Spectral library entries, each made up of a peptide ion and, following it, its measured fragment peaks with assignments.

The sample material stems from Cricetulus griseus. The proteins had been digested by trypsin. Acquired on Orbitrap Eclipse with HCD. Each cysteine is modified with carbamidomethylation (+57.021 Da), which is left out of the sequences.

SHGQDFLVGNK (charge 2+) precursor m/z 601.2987
129.102 [100] y1-18; 131.117 [14]; 136.075 [16]; 147.112 [28] y1; 175.119 [14]; 195.087 [9]
197.103 [13] a2; 208.072 [14]; 225.098 [69] b2; 226.119 [11]; 240.133 [15]; 274.123 [11]
283.141 [8]; 318.177 [28] y3; 400.255 [9]; 401.257 [20]; 417.244 [13] y4; 533.949 [11]
544.213 [11]; 544.712 [13]; 557.782 [25] y10^2; 574.775 [16]; 583.784 [13]; 590.309 [31]
592.301 [10] parent-18^2; 595.625 [11]; 671.838 [61]; 672.348 [48]; 727.362 [23]; 734.359 [14]
735.867 [43]; 736.366 [46]; 785.350 [18] b7; 856.418 [16]; 870.367 [14]; 884.430 [11] b8
890.460 [10]; 927.387 [41]; 977.504 [52] y9; 1088.421 [8]
Estimated probability: 99%

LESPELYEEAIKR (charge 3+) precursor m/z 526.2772
157.133 [60]; 159.092 [26]; 170.060 [27]; 175.118 [40] y1; 185.128 [49]; 201.124 [15]
215.138 [95] a2; 227.102 [16]; 230.129 [61]; 233.095 [25]; 235.108 [16]; 243.133 [65] b2
248.160 [18]; 255.148 [22]; 258.123 [35]; 272.175 [77]; 314.134 [18] int(ESP); 314.172 [20] int(EAI)
416.558 [15] y10^3; 517.270 [52]; 576.311 [23]; 624.335 [43] y10^2; 630.354 [29]; 633.321 [15]
637.372 [35]; 649.353 [25]; 667.845 [53] y11^2; 668.357 [24]; 688.357 [59]; 736.442 [17]
737.444 [31]; 745.415 [34] y6; 752.359 [100]; 793.417 [66]; 809.422 [39]; 865.470 [39]
866.482 [66]; 908.482 [45] y7; 937.525 [47]; 1021.568 [29] y8
Estimated probability: 99%